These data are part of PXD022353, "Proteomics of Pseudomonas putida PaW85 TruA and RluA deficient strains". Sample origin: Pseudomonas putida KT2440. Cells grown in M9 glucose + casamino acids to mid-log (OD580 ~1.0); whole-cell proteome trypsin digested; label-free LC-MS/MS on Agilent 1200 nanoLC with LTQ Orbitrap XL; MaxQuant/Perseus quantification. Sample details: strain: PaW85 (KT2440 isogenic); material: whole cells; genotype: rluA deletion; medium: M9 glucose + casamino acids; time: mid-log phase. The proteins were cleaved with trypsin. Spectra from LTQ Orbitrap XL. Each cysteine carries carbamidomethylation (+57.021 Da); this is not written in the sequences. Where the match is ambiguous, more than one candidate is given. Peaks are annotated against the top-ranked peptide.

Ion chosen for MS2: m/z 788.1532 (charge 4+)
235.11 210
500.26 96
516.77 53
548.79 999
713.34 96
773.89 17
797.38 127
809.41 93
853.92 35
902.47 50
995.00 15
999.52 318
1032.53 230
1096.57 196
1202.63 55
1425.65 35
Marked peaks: 235.11 is b2, 500.26 is y9²⁺, 548.79 is y10²⁺, 902.47 is y8, 999.52 is y9, 1096.57 is y10
Assignment: AYLPVYGDLSEGAAHDLPALPPLGNLNTDR (confidence 60%); else anything else (confidence 40%)
Measured neutral mass: 3148.584 Da